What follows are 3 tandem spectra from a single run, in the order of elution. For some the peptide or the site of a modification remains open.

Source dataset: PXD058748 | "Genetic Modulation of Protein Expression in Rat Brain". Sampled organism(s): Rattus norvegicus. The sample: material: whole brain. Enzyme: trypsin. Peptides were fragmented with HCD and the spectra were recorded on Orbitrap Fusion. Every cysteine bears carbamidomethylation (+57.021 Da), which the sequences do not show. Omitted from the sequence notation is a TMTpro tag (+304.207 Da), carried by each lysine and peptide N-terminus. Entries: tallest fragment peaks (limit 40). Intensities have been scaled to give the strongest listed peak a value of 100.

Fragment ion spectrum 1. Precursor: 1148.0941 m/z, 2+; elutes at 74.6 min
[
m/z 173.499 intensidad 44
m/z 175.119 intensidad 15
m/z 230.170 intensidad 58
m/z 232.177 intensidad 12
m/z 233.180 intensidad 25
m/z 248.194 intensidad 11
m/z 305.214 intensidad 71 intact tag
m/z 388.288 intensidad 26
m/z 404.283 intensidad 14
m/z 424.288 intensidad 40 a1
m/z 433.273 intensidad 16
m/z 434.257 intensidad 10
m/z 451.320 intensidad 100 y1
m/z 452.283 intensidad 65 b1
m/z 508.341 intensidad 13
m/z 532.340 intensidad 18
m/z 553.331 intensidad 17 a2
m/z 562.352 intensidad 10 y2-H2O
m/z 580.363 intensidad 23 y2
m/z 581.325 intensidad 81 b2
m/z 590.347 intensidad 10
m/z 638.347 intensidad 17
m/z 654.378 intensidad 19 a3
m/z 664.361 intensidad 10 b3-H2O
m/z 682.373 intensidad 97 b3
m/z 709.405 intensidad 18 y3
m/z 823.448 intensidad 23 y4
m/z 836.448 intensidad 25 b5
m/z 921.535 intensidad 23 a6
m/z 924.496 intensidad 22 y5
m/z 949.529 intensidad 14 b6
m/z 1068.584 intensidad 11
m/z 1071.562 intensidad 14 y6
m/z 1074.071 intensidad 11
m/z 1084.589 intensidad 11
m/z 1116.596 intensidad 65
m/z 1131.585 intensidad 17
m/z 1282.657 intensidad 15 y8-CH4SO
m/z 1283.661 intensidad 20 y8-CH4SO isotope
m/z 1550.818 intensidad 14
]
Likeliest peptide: FETPGIM[Oxidation]QFTNEEK, 99%
Precursor error: -0.6 ppm
Share of listed intensity explained: 63%
Measured neutral mass: 2294.174 Da
Order not fixed by the main ion series: P4-G5, M7-Q8

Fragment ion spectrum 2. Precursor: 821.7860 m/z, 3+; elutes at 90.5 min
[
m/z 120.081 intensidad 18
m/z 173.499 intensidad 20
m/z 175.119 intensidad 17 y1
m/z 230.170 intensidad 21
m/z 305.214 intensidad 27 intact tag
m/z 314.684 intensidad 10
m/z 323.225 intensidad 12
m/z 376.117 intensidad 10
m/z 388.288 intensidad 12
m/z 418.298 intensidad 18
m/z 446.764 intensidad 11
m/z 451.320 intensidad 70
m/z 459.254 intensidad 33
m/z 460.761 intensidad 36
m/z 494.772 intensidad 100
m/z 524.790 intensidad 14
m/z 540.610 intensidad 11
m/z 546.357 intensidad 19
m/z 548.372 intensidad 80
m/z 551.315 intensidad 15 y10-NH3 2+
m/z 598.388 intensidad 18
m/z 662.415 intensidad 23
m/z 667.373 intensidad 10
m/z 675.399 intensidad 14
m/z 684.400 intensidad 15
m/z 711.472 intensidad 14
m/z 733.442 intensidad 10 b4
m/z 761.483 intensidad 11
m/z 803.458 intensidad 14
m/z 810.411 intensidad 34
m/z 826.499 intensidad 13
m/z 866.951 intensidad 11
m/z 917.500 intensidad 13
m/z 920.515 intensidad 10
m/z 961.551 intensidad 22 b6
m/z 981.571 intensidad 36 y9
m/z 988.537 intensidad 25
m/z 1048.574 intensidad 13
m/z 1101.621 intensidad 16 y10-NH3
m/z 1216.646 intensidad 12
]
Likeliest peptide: VDLTLDPDTAHPALLLSPDR, 60%
Measured neutral mass: 2462.336 Da

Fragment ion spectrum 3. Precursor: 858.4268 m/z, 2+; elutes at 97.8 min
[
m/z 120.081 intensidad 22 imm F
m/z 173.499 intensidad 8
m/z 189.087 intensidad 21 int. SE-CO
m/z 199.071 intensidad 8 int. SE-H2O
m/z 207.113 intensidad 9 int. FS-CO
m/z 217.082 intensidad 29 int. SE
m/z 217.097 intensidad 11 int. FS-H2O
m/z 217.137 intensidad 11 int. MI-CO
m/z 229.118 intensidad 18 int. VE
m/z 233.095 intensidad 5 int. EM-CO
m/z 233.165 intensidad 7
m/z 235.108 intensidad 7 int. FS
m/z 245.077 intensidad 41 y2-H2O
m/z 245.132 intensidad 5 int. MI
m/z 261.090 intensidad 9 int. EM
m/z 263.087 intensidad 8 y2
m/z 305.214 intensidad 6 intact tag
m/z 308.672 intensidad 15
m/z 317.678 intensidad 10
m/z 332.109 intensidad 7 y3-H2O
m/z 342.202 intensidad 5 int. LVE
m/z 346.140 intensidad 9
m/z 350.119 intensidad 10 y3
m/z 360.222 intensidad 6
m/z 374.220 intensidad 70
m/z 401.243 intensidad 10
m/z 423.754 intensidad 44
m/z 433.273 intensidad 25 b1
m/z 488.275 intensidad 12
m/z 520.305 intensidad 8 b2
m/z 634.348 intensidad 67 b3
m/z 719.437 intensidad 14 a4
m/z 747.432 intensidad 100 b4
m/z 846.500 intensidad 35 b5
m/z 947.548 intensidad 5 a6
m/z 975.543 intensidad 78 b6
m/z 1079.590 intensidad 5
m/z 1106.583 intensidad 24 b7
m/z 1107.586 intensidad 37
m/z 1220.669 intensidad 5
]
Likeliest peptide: QSNLVEMIFSED, 99%
Precursor error: -1.0 ppm
Share of listed intensity explained: 71%
Measured neutral mass: 1714.839 Da
Order not fixed by the main ion series: I8-F9, E11-D12